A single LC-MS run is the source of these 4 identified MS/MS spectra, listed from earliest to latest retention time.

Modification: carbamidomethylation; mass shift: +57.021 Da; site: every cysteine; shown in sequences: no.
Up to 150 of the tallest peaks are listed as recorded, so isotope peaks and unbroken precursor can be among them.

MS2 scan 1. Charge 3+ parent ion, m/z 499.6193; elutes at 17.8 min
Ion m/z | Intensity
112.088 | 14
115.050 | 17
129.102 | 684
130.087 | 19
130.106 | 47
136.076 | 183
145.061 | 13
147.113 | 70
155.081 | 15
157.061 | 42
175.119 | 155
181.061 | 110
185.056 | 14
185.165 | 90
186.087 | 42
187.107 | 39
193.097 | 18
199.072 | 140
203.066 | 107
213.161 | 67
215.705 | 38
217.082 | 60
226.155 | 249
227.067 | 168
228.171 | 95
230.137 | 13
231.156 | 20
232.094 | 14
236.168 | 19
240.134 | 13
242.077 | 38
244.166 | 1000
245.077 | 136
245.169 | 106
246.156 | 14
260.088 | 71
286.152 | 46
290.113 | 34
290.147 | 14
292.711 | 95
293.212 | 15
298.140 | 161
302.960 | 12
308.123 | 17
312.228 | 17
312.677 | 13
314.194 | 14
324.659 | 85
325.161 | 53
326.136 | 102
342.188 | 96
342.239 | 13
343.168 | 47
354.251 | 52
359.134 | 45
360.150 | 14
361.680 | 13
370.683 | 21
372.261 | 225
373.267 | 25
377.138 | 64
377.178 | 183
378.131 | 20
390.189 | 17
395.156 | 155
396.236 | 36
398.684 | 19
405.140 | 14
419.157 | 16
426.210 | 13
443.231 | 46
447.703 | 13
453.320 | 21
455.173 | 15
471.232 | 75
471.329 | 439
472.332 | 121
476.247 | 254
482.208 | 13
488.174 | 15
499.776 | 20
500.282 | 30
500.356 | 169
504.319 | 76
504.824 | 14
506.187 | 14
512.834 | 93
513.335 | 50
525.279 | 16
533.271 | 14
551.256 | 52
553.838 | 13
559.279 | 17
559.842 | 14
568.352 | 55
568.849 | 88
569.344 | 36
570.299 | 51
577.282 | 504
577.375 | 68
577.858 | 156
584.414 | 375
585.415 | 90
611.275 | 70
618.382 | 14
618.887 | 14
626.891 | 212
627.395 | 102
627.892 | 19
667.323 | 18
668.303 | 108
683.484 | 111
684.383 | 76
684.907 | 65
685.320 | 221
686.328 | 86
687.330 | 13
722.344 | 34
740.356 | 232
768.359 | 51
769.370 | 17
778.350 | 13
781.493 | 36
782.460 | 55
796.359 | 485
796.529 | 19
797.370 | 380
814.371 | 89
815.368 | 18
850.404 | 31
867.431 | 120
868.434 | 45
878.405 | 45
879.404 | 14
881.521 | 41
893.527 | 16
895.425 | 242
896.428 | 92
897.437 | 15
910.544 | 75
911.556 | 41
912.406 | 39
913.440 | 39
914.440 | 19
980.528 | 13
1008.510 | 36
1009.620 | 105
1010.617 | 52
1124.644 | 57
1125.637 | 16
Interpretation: EDVERGQVIVKPK (confidence 99%)
Modifications: none
Backbone bonds with an ion: 8 of 12
Peaks accounted for: 147.11 (y1), 244.17 (y2), 372.26 (y3), 471.33 (y4), 236.17 (y4^2), 584.41 (y5), 292.71 (y5^2), 683.48 (y6), 512.83 (y9^2), 626.89 (y11^2), 245.08 (b2), 814.37 (b7), 913.44 (b8), 129.10 (y1-H2O), 130.09 (y1-NH3), 226.16 (y2-H2O), 354.25 (y3-H2O), 453.32 (y4-H2O), 504.32 (y9-NH3^2), 568.35 (y10-H2O^2), 568.85 (y10-NH3^2), 618.38 (y11-NH3^2), 227.07 (b2-H2O), 326.14 (b3-H2O), 455.17 (b4-H2O), 611.28 (b5-H2O), 668.30 (b6-H2O), 796.36 (b7-H2O), 398.68 (b7-H2O^2), 895.43 (b8-H2O), 1008.51 (b9-H2O), 217.08 (a2), 185.17 (int(VI-CO)), 186.09 (int(GQ)), 213.16 (int(VI)), 228.17 (int(VK)), 286.15 (int(ER)), 312.23 (int(VIV)), 342.19 (int(RGQ)), 471.23 (int(ERGQ)), 112.09 (R-NH3 immonium), 130.11 (y1-H2O isotope), 245.17 (y2 isotope), 293.21 (y5^2 isotope), 373.27 (y3 isotope), 472.33 (y4 isotope), 504.82 (y9-NH3^2 isotope), 513.34 (y9^2 isotope), 585.42 (y5 isotope), 618.89 (y11-NH3^2 isotope), 627.40 (y11^2 isotope), 627.89 (y11^2 2nd isotope), 815.37 (b7 isotope), 896.43 (b8-H2O isotope), 897.44 (b8-H2O 2nd isotope), 914.44 (b8 isotope)

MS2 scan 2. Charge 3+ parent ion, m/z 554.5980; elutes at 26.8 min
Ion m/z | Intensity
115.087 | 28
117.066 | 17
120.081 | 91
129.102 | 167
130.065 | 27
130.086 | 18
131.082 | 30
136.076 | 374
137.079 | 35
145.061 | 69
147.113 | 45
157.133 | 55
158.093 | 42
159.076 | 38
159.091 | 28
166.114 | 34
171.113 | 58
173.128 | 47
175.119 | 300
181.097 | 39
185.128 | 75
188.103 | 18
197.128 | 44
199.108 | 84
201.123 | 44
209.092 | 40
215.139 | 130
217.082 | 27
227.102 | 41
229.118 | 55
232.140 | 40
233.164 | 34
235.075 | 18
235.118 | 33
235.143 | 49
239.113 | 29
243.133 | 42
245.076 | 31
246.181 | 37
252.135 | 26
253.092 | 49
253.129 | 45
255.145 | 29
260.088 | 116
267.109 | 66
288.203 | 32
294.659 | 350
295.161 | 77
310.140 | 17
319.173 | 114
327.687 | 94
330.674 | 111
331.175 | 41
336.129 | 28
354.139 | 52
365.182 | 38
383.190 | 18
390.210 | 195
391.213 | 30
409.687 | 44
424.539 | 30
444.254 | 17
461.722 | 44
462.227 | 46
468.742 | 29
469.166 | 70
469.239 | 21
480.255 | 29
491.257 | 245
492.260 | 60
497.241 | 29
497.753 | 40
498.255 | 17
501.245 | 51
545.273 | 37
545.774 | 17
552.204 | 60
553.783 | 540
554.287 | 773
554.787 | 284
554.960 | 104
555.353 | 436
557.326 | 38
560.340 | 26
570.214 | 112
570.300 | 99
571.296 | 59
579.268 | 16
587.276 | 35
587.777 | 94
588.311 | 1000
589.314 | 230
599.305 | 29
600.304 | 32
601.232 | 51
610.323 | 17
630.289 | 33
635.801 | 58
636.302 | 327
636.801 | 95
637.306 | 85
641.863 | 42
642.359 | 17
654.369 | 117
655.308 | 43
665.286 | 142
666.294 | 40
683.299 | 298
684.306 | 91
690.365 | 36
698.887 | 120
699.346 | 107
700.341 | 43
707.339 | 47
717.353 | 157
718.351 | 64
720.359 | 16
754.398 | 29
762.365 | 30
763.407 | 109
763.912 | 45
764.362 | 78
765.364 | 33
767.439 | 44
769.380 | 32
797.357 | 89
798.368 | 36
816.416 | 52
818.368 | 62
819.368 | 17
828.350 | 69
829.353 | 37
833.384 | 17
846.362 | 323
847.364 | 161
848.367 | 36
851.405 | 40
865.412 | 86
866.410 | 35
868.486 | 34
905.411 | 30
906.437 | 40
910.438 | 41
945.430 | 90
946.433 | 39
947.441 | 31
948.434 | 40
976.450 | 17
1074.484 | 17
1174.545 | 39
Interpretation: SEHDTLYVEPTASGR (confidence 99%)
Modifications: none
Backbone bonds with an ion: 13 of 14
Peaks accounted for: 175.12 (y1), 232.14 (y2), 319.17 (y3), 390.21 (y4), 491.26 (y5), 588.31 (y6), 294.66 (y6^2), 717.35 (y7), 816.42 (y8), 217.08 (b2), 354.14 (b3), 469.17 (b4), 570.21 (b5), 683.30 (b6), 846.36 (b7), 945.43 (b8), 1074.48 (b9), 158.09 (y1-NH3), 570.30 (y6-H2O), 699.35 (y7-H2O), 336.13 (b3-H2O), 552.20 (b5-H2O), 665.29 (b6-H2O), 828.35 (b7-H2O), 655.31 (a6), 818.37 (a7), 117.07 (int(SG-CO)), 131.08 (int(AS-CO)), 145.06 (int(SG)), 159.08 (int(AS)), 171.11 (int(PT-CO)), 181.10 (int(PT-H2O)), 197.13 (int(TL-H2O)), 199.11 (int(PT)), 201.12 (int(VE-CO)), 209.09 (int(EP-H2O)), 215.14 (int(TL)), 227.10 (int(EP)), 229.12 (int(VE)), 239.11 (int(EH-CO)), 253.09 (int(HD)), 267.11 (int(EH)), 136.08 (Y immonium), 137.08 (Y immonium isotope), 295.16 (y6^2 isotope), 391.21 (y4 isotope), 492.26 (y5 isotope), 589.31 (y6 isotope), 666.29 (b6-H2O isotope), 684.31 (b6 isotope), 718.35 (y7 isotope), 819.37 (a7 isotope), 829.35 (b7-H2O isotope), 847.36 (b7 isotope), 848.37 (b7 2nd isotope), 946.43 (b8 isotope), 947.44 (b8 2nd isotope)
Probably mixed in: ELTGAGMSDVK, charge 2, m/z 554.27; its peaks: 147.11 (y1), 243.13 (b2), 246.18 (y2), 636.30 (y6), 707.34 (y7), 764.36 (y8), 865.41 (y9)

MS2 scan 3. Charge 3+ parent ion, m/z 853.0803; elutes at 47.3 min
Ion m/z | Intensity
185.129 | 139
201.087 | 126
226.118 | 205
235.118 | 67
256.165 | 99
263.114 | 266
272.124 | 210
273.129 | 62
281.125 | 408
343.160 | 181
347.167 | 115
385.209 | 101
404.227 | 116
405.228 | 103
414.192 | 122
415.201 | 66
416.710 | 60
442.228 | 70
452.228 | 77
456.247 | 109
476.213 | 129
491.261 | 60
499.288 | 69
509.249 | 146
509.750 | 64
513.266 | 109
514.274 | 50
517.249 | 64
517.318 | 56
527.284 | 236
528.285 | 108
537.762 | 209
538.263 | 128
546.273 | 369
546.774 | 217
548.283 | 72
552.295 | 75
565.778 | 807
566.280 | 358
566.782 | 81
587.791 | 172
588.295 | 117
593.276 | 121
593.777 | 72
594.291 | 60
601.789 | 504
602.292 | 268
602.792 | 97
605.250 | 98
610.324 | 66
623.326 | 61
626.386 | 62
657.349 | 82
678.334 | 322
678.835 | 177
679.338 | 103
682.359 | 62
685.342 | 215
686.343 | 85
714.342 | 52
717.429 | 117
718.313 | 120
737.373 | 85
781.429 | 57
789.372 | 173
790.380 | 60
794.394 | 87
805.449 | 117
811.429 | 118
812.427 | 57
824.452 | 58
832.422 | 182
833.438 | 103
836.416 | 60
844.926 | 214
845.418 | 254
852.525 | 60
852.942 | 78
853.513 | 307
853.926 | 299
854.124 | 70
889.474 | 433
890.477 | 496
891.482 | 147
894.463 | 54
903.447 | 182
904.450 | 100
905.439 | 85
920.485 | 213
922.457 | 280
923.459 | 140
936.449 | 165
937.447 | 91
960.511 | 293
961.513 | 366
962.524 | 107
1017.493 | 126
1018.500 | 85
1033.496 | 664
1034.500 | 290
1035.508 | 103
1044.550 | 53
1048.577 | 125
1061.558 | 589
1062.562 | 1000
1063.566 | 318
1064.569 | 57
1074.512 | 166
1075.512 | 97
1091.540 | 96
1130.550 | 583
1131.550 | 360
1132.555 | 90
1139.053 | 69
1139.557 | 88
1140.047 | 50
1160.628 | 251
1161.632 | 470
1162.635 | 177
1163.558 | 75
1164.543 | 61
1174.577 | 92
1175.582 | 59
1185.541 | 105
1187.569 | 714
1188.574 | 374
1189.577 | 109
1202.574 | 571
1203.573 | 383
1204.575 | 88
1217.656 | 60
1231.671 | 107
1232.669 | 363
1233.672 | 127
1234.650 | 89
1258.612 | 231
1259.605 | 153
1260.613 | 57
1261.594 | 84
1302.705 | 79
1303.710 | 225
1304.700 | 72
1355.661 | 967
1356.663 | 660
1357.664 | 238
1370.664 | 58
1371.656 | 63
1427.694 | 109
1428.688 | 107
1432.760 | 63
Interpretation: [+42.0106]-THPLGHFANGQPAGPPFALEEGDR (confidence 99%)
Modifications: acetylation on the N-terminus
Backbone bonds with an ion: 18 of 23
Peaks accounted for: 347.17 (y3), 476.21 (y4), 605.25 (y5), 789.37 (y7), 936.45 (y8), 1033.50 (y9), 517.25 (y9^2), 1130.55 (y10), 565.78 (y10^2), 1187.57 (y11), 594.29 (y11^2), 1258.61 (y12), 1355.66 (y13), 678.33 (y13^2), 1139.05 (y22^2), 281.13 (b2), 491.26 (b4), 548.28 (b5), 685.34 (b6), 416.71 (b7^2), 903.45 (b8), 452.23 (b8^2), 1017.49 (b9), 509.25 (b9^2), 1074.51 (b10), 537.76 (b10^2), 1202.57 (b11), 601.79 (b11^2), 1370.66 (b13), 1427.69 (b14), 714.34 (b14^2), 263.11 (b2-H2O), 1185.54 (b11-NH3), 593.28 (b11-NH3^2), 657.35 (a6), 1174.58 (a11), 185.13 (int(AL)), 226.12 (int(QP)), 235.12 (int(HP)), 405.23 (int(HPLG)), 552.30 (int(PLGHF)), 509.75 (b9^2 isotope), 538.26 (b10^2 isotope), 566.28 (y10^2 isotope), 566.78 (y10^2 2nd isotope), 593.78 (b11-NH3^2 isotope), 602.29 (b11^2 isotope), 602.79 (b11^2 2nd isotope), 678.84 (y13^2 isotope), 679.34 (y13^2 2nd isotope), 686.34 (b6 isotope), 790.38 (y7 isotope), 904.45 (b8 isotope), 937.45 (y8 isotope), 1018.50 (b9 isotope), 1034.50 (y9 isotope), 1035.51 (y9 2nd isotope), 1075.51 (b10 isotope), 1131.55 (y10 isotope), 1132.56 (y10 2nd isotope), 1139.56 (y22^2 isotope), 1175.58 (a11 isotope), 1188.57 (y11 isotope), 1189.58 (y11 2nd isotope), 1203.57 (b11 isotope), 1204.58 (b11 2nd isotope), 1259.61 (y12 isotope), 1260.61 (y12 2nd isotope), 1356.66 (y13 isotope), 1357.66 (y13 2nd isotope), 1371.66 (b13 isotope), 1428.69 (b14 isotope)

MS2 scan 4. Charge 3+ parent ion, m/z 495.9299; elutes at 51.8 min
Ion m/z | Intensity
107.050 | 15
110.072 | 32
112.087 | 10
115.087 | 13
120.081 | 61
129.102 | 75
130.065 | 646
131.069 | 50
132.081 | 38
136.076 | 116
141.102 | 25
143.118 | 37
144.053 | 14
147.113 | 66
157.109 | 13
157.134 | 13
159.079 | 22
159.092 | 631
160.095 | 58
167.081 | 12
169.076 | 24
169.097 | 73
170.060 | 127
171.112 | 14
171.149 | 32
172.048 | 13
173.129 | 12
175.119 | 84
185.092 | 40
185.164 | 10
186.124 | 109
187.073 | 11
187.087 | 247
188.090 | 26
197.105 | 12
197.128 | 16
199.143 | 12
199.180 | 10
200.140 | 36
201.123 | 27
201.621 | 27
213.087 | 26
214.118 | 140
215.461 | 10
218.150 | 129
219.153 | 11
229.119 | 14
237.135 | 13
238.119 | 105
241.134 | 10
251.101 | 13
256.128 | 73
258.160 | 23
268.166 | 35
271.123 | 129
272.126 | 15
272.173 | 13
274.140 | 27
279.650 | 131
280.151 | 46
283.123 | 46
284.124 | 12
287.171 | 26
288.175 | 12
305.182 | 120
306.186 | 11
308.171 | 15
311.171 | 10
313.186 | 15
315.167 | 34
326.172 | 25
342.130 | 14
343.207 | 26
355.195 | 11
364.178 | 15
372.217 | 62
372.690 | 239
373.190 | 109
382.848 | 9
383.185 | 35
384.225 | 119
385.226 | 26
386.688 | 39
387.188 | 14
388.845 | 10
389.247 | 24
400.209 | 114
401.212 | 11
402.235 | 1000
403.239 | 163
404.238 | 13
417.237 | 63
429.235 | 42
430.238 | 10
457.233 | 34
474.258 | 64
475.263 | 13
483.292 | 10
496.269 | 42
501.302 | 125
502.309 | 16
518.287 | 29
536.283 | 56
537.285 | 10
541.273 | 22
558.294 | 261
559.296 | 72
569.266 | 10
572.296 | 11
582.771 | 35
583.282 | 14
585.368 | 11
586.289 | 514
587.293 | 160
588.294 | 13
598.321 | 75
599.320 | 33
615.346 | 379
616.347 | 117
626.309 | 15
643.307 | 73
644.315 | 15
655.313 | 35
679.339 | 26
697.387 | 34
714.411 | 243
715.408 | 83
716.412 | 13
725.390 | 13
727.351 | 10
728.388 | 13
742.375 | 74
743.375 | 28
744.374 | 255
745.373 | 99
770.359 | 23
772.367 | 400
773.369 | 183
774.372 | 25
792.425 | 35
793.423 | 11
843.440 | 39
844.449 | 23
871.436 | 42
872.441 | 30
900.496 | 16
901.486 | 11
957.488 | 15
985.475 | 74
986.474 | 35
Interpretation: RGWWWVNVPSAK (confidence 99%)
Modifications: none
Backbone bonds with an ion: 9 of 11
Peaks accounted for: 147.11 (y1), 218.15 (y2), 305.18 (y3), 402.24 (y4), 201.62 (y4^2), 501.30 (y5), 615.35 (y6), 714.41 (y7), 900.50 (y8), 400.21 (b3), 586.29 (b4), 772.37 (b5), 386.69 (b5^2), 871.44 (b6), 985.48 (b7), 129.10 (y1-H2O), 200.14 (y2-H2O), 201.12 (y2-NH3), 287.17 (y3-H2O), 384.23 (y4-H2O), 483.29 (y5-H2O), 598.32 (y6-NH3), 697.39 (y7-NH3), 197.11 (b2-NH3), 383.19 (b3-NH3), 569.27 (b4-NH3), 626.31 (b10-NH3^2), 372.22 (a3), 558.29 (a4), 744.37 (a5), 843.44 (a6), 957.49 (a7), 167.08 (int(PS-H2O)), 185.09 (int(PS)), 186.12 (int(VN-CO)), 197.13 (int(VP)), 214.12 (int(VN)), 238.12 (int(PSA-H2O)), 256.13 (int(PSA)), 311.17 (int(NVP)), 313.19 (int(VNV)), 355.20 (int(VPSA)), 112.09 (R-NH3 immonium), 159.09 (W immonium), 160.10 (W immonium isotope), 219.15 (y2 isotope), 288.18 (y3-H2O isotope), 306.19 (y3 isotope), 385.23 (y4-H2O isotope), 387.19 (b5^2 isotope), 401.21 (b3 isotope), 403.24 (y4 isotope), 502.31 (y5 isotope), 559.30 (a4 isotope), 587.29 (b4 isotope), 588.29 (b4 2nd isotope), 599.32 (y6-NH3 isotope), 616.35 (y6 isotope), 715.41 (y7 isotope), 716.41 (y7 2nd isotope), 745.37 (a5 isotope), 773.37 (b5 isotope), 774.37 (b5 2nd isotope), 844.45 (a6 isotope), 872.44 (b6 isotope), 986.47 (b7 isotope)

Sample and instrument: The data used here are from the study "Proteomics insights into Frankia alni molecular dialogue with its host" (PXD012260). Biological source: Frankia alni ACN14a. Recorded for this sample: strain: ACN14a. The peptides result from digestion with trypsin. Spectra from Q Exactive.